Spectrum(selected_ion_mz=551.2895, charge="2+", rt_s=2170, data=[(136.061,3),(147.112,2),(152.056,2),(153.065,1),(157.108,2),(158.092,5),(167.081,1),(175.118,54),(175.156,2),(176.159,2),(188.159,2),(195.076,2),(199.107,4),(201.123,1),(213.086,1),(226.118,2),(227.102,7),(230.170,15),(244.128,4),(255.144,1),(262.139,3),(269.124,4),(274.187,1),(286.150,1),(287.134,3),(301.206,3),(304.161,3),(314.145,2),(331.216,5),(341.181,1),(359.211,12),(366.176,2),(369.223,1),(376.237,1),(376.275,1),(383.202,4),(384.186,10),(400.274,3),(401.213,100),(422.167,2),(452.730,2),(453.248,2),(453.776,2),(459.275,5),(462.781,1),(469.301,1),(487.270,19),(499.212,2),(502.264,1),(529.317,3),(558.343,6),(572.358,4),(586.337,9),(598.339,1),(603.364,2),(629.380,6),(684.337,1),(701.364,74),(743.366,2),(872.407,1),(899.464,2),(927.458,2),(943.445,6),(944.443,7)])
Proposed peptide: (+229.16)-EQVDPER
Probability: 0.99
Alternative assignments: nothing close
Molecular formula: C43[13C]4H77N12[15N]O17
Calculated mass: 1100.5665 Da
Error: -1.9 ppm
Measured neutral mass: 1100.564 Da
Order taken from the database: none
Explained peaks: y1 175.118 | y2 304.161 | y3 401.213 | y6 743.366 | b1 359.211 | b2 487.270 | b3 586.337 | b4 701.364 | b6 927.458 | y1-H2O 157.108 | y1-NH3 158.092 | y2-H2O 286.150 | y2-NH3 287.134 | y3-H2O 383.202 | y3-NH3 384.186 | y4-NH3 499.212 | b4-NH3 684.337 | a1 331.216 | a2 459.275 | a3 558.343 | a6 899.464 | internal-PE-CO 199.107 | internal-DP 213.086 | internal-PE 227.102 | intact tag 230.170

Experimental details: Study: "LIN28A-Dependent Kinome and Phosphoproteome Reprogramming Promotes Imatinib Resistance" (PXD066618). Sample from Homo sapiens. The study compares the proteome and phosphoproteome of the K562 chronic myeloid leukemia cell line with an imatinib-resistant derivative (ImR), cultured with or without imatinib, to find mediators of tyrosine kinase inhibitor resistance. Further TMT plexes compare ImR cells with LIN28A shRNA knockdown against scrambled control, and K562 cells overexpressing LIN28A against empty vector. Each run is a high-pH fraction of one multiplexed TMT-11plex pool, so conditions are mixed within each run. Experimental condition: material: cells; medium: IMDM with GlutaMAX and 10% fetal bovine serum; extract: pSer/pThr phosphopeptides (Ti4+-IMAC). For digestion, trypsin was used. Acquired on Q Exactive Plus with HCD.